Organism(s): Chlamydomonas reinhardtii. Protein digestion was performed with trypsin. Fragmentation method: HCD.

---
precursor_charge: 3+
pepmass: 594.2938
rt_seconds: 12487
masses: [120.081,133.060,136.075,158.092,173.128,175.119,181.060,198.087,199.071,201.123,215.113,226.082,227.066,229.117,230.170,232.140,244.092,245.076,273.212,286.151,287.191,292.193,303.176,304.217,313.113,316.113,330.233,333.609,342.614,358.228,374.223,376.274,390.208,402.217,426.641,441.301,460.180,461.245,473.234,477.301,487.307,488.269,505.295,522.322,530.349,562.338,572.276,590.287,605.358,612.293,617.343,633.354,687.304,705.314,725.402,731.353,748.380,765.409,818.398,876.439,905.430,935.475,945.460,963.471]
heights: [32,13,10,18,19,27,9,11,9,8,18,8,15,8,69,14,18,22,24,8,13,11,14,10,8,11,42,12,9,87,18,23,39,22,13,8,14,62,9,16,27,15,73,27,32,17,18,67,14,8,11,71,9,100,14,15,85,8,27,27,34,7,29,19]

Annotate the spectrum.
120.081 → Imm-F
158.092 → y1-NH3
173.128 → int. SL-CO
175.119 → y1
201.123 → int. SL
215.113 → y2-NH3
227.066 → int. DE-H2O
229.117 → int. LD
230.170 → tag ion
232.140 → y2
244.092 → int. QD
245.076 → int. DE
286.151 → y3-NH3
303.176 → y3
316.113 → int. DEA
330.233 → a1
358.228 → b1
390.208 → y4
461.245 → y5
477.301 → a2
488.269 → b2-NH3
505.295 → b2
572.276 → y6-H2O
590.287 → y6
605.358 → a3
633.354 → b3
687.304 → y7-H2O
705.314 → y7
731.353 → b4-NH3
748.380 → b4
818.398 → y8
876.439 → b5
905.430 → y9
935.475 → a6
945.460 → b6-H2O
963.471 → b6

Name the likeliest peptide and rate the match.
(+229.16)-QFQDQSLDEASAGR
Probability correct: 0.99

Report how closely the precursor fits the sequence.
The calculated value is m/z 594.2936, and the resulting error is +0.3 ppm.